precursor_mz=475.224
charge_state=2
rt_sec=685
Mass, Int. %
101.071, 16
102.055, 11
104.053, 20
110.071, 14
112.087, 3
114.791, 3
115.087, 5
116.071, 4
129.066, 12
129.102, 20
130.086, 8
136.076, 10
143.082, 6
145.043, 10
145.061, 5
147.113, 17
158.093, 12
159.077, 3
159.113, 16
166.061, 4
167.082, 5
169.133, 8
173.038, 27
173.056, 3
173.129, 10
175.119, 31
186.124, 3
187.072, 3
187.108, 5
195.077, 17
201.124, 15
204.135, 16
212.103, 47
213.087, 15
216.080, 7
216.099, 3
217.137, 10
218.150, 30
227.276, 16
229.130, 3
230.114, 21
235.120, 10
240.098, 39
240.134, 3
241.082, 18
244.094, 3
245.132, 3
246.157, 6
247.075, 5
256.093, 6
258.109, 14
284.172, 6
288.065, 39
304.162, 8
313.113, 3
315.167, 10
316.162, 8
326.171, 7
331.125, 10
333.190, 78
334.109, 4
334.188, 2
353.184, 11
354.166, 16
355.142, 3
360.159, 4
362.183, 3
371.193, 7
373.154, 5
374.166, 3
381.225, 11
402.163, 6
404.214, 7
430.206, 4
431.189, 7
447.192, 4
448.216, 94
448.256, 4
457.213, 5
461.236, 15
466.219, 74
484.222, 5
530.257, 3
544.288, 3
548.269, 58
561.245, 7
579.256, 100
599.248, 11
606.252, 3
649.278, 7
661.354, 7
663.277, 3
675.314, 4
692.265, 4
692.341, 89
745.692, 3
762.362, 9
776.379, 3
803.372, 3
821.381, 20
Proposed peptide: QELMDSAR, 0.99
Modifications: none | Chemical formula: C37H64N12O15S | Theoretical neutral mass: 948.4335 Da | Share of listed intensity explained: 55% | Observed mass: 948.433 Da
Fragment ions: y5 579.256; y4 448.216; y6 692.341; y3 333.190; parent-18^2 466.219; b2-18 240.098; y1 175.119; a2 230.114; y7 821.381; Imm-M 104.053; b2-17 241.082; a1 101.071; b3-17 354.166; b2 258.109; y1-17 158.093; Imm-E 102.055; b5-18 599.248; b3-18 353.184; internal-LM-28 217.137; y3-17 316.162; y4-17 431.189; b3 371.193; y5-18 561.245; y2 246.157; internal-MD 247.075; b4-18 484.222; internal-LMDS 447.192; y6-17 675.314; internal-MDS 334.109; internal-LMD 360.159; y4-18 430.206; internal-SA 159.077; y2-17 229.130; internal-LM 245.132; y7-18 803.372; y4-17^2 216.099; Imm-R-17 112.087

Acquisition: Proteins were subjected to digestion with trypsin. Fragmentation technique: HCD.